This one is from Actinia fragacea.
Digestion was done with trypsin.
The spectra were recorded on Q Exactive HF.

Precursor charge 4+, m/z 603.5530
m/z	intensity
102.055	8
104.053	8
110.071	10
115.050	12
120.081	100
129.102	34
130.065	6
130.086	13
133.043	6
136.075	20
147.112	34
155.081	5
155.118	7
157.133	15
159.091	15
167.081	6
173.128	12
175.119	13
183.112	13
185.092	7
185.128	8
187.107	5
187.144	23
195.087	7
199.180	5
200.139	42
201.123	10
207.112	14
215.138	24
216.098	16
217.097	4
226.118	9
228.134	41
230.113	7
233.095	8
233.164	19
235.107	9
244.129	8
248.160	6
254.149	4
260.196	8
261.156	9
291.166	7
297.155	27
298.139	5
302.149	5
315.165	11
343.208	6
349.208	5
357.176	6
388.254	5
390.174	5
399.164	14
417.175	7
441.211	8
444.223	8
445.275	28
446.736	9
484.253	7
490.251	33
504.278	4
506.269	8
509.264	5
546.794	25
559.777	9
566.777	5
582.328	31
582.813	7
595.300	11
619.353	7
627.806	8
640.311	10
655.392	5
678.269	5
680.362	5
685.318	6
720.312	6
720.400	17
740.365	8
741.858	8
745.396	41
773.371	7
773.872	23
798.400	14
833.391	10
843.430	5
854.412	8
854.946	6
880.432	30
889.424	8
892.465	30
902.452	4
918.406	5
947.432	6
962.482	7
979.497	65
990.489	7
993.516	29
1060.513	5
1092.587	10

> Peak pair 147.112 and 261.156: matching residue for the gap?
The spacing of 114.044 matches asparagine (N), whose residue mass is 114.043.

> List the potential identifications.
NLEMTNLLLDHGASPDSVDKNK
Estimated confidence: firm
Competing matches: nothing close

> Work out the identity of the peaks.
147.112 y1, 261.156 y2, 504.278 y4, 902.452 y8, 1060.513 y10, 627.806 y12++, 685.318 y13++, 741.858 y14++, 798.400 y15++, 854.946 y16++, 962.482 y18++, 228.134 b2, 357.176 b3, 129.102 y1-H2O, 130.086 y1-NH3, 244.129 y2-NH3, 200.139 a2, 102.055 immonium E, 104.053 immonium M, 110.071 immonium H